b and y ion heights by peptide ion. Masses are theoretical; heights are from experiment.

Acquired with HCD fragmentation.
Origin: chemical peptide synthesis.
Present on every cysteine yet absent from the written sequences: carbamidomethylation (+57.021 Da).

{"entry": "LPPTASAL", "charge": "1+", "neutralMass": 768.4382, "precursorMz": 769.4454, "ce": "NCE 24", "mz_values": [211.144, 308.197, 409.245, 480.282, 559.309, 567.314, 638.351, 656.361], "intensity_values": [260, 50, 100, 500, 430, 350, 999, 869], "assignment": ["b2", "b3", "b4", "b5", "y6", "b6", "b7", "y7"]}

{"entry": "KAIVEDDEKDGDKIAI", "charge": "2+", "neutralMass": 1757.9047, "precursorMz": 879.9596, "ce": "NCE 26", "mz_values": [200.139, 203.139, 313.223, 316.223, 412.292, 444.318, 541.334, 616.366, 656.361, 658.304, 722.352, 723.852, 731.393, 771.388, 778.894, 780.394, 814.412, 815.912, 859.488, 900.431, 988.531, 1028.526, 1103.558, 1143.553, 1218.585, 1315.601, 1347.627, 1446.696], "intensity_values": [40, 20, 120, 20, 130, 80, 60, 60, 80, 50, 380, 30, 30, 90, 999, 90, 909, 80, 30, 30, 60, 30, 50, 60, 50, 50, 40, 40], "assignment": ["b2", "y2", "b3", "y3", "b4", "y4", "b5", "y6", "b6", "b12^2", "b13^2", "y13^2", "y7", "b7", "b14^2", "y14^2", "b15^2", "y15^2", "y8", "b8", "y9", "b9", "y10", "b10", "y11", "b12", "y12", "y13"]}

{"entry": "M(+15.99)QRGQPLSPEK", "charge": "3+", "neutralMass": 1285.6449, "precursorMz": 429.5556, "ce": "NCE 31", "mz_values": [147.113, 187.108, 216.605, 230.624, 245.116, 276.101, 276.155, 309.145, 335.692, 357.671, 373.208, 432.202, 457.729, 460.240, 489.224, 506.256, 570.312, 573.324, 617.282, 670.377, 914.451], "intensity_values": [430, 30, 40, 30, 130, 20, 110, 320, 470, 100, 759, 30, 40, 999, 170, 80, 80, 240, 529, 659, 20], "assignment": ["y1", "y3^2", "b3^2", "y4^2", "b4^2", "b2", "y2", "b5^2", "y6^2", "b6^2", "y3", "b3", "b8^2", "y4", "b4", "b9^2", "y10^2", "y5", "b5", "y6", "b8"]}

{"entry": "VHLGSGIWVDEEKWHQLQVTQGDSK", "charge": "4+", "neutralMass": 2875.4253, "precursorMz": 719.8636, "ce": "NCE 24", "mz_values": [234.145, 237.135, 350.219, 425.732, 634.648, 635.299, 664.378, 672.343, 676.332, 715.029, 734.368, 738.359, 824.420, 843.079, 843.428, 850.457, 862.427, 880.773, 881.770, 887.439, 964.461, 975.511, 1013.995, 1107.035], "intensity_values": [357, 785, 285, 71, 214, 214, 285, 71, 71, 143, 214, 143, 143, 428, 714, 214, 214, 999, 856, 143, 357, 143, 214, 143], "assignment": ["y2", "b2", "b3", "b8^2", "b16^3", "y6", "b7", "b17^3", "y17^3", "b18^3", "y7", "y18^3", "b21^3", "y22^3", "b22^3", "b8", "y8", "y23^3", "b23^3", "b15^2", "y16^2", "y9", "y17^2", "y18^2"]}

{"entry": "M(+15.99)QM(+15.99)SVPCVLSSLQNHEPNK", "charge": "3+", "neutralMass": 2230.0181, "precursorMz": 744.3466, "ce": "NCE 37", "mz_values": [147.113, 261.156, 276.101, 358.208, 423.137, 487.251, 510.169, 609.237, 624.310, 738.353, 763.375, 811.901, 866.411, 979.496, 1066.528, 1153.560, 1266.644, 1365.712, 1622.796], "intensity_values": [360, 240, 669, 999, 470, 200, 280, 849, 210, 240, 90, 360, 80, 220, 430, 659, 669, 170, 80], "assignment": ["y1", "y2", "b2", "y3", "b3", "y4", "b4", "b5", "y5", "y6", "y13^2", "y14^2", "y7", "y8", "y9", "y10", "y11", "y12", "y14"]}